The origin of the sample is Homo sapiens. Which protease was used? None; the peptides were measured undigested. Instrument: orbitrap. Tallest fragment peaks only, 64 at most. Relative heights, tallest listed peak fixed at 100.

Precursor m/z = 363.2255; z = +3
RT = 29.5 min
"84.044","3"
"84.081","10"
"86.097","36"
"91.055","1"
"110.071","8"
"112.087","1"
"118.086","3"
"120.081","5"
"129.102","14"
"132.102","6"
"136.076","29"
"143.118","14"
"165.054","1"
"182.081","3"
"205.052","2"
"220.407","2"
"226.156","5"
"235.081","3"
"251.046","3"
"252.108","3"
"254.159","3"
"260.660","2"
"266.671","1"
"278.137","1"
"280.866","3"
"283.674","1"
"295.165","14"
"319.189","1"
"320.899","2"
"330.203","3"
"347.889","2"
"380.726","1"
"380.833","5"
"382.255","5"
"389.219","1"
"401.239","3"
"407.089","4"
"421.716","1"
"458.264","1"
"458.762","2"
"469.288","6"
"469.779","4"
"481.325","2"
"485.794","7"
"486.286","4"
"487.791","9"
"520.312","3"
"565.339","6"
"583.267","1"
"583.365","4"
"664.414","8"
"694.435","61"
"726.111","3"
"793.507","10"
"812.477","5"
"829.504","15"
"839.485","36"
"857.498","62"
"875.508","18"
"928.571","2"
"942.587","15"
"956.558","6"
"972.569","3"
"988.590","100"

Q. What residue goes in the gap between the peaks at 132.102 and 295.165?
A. Difference 163.063, in line with tyrosine (Y) (residue mass 163.063).

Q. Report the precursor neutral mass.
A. 1086.655 Da, calculated as (m/z − 1.00728) × 3.

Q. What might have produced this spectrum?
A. VPRKSPKYL (98%)

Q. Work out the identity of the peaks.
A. imm K-NH3 84.081, imm L/I 86.097, imm R-NH3 112.087, y1 132.102, imm Y 136.076, y4^2 260.660, y2 295.165, y8^3 330.203, internal PRK 382.255, internal PKY 389.219, internal PRKS 469.288, b8-H2O^2 469.779, b4 481.325, y8-H2O^2 485.794, y8-NH3^2 486.286, y4 520.312, internal PRKSPK 694.435, b7 793.507, a8 928.571, b8 956.558, y8 988.590